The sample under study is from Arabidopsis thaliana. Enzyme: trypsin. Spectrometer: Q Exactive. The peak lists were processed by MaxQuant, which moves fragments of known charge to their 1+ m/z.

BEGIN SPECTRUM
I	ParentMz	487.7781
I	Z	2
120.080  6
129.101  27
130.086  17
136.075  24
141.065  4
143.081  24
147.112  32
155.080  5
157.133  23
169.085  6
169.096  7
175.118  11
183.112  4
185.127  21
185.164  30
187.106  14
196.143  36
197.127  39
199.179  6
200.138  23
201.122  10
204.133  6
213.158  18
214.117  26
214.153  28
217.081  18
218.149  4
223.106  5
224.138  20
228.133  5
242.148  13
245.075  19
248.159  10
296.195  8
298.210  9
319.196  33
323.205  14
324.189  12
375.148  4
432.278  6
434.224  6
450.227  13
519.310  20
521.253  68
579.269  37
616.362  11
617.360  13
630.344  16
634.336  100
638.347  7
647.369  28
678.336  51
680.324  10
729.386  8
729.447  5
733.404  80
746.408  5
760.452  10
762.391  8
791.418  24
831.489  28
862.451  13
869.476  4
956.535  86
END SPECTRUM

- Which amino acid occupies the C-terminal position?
  Residue: lysine (K).

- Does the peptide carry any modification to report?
  No reportable modification.

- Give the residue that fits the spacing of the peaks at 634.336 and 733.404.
  The distance between the peaks is 99.068, which fits the residue mass of valine (V), 99.068.

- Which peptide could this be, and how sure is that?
  - QLVLSDTAK | confident

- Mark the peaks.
  634.34 y6 | 733.40 y7 | 521.25 y5 | 319.20 y3 | 147.11 y1 | 214.15 a2 | 129.10 y1-H2O | 200.14 y2-H2O | 224.14 b2-H2O | 130.09 y1-NH3 | 323.21 b3-H2O | 242.15 b2 | 324.19 b3-NH3 | 201.12 y2-NH3 | 638.35 b6-H2O | 434.22 y4 | 375.15 internal SDTA | 218.15 y2